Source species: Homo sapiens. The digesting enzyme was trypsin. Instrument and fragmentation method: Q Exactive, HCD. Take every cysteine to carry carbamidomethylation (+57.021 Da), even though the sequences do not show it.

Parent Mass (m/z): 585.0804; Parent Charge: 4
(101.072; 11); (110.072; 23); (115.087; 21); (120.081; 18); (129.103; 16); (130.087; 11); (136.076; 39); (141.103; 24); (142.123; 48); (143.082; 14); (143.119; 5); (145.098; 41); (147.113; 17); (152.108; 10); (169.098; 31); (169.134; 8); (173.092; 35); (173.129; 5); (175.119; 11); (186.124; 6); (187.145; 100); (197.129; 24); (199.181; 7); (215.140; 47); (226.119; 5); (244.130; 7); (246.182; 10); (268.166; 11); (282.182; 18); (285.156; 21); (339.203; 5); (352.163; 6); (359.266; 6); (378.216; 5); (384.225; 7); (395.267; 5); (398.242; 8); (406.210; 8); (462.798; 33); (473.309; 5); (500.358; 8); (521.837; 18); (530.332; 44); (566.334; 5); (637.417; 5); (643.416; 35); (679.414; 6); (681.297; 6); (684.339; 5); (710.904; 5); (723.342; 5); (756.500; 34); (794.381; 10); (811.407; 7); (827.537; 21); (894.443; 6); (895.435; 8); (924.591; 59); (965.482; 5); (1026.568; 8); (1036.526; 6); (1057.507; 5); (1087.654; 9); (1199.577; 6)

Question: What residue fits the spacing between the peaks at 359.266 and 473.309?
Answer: Peak-to-peak difference 114.043; matches asparagine (N), residue mass 114.043.

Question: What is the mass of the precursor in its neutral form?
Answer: By the relation M = (m/z − 1.00728) × 4, M is 2336.292 Da.

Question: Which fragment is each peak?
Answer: 147.113 [y1]; 246.182 [y2]; 359.266 [y3]; 473.309 [y4]; 530.332 [y5]; 643.416 [y6]; 756.500 [y7]; 827.537 [y8]; 924.591 [y9]; 462.798 [y9 2+]; 1087.654 [y10]; 1026.568 [y18 2+]; 215.140 [b2]; 895.435 [b9]; 129.103 [y1-H2O]; 130.087 [y1-NH3]; 197.129 [b2-H2O]; 268.166 [b3-H2O]; 339.203 [b4-H2O]; 187.145 [a2]; 115.087 [internal-AA-CO]; 141.103 [internal-PA-CO]; 143.082 [internal-AA]; 145.098 [internal-TA-CO]; 169.098 [internal-PA]; 173.092 [internal-TA]; 226.119 [internal-TAA-H2O]; 244.130 [internal-TAA]; 282.182 [internal-PAL]; 285.156 [internal-IGN]; 378.216 [internal-K(gg)Y-CO]; 384.225 [internal-GNLV]; 395.267 [internal-PALI]; 398.242 [internal-LIGN]; 406.210 [internal-K(gg)Y]; 566.334 [internal-PALIGN]; 101.072 [Q immonium]; 110.072 [H immonium]; 136.076 [Y immonium]

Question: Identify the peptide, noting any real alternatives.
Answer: ITAASQEHGLK(gg)YPALIGNLVK
Probability: 0.99
Runners-up: n/a